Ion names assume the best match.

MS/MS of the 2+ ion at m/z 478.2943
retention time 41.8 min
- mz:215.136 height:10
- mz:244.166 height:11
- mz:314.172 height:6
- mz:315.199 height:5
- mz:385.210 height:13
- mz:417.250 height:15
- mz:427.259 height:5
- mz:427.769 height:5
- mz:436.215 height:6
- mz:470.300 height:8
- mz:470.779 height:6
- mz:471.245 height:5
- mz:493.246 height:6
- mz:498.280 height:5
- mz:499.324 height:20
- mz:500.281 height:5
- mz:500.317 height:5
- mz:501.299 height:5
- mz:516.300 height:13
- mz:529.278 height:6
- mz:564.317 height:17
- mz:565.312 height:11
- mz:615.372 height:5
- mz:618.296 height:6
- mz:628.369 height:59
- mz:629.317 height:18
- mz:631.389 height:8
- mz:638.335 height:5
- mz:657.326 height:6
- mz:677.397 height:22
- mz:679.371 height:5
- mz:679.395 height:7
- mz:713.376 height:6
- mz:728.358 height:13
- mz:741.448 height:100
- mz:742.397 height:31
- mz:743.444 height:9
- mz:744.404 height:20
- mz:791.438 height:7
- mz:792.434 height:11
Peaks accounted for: b2 at 215.136 | y2 at 244.166 | LEA internal at 314.172 | y3 at 315.199 | EAIA internal at 385.210 | y8²⁺ at 427.769 | y5 at 499.324 | y6 at 628.369 | y7 at 741.448
Assignment: TLLEAIAPK (confidence 99%)
Modified residues: none
Monoisotopic mass: 954.5750 Da
Mass error: -1.0 ppm
Intensity explained: 44%

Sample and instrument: organism=Phocaeicola dorei CL02T00C15. Recorded for this sample: strain: CL02T00C15; medium: SAB+ broth. Digest: trypsin. Source instrument: timsTOF Pro.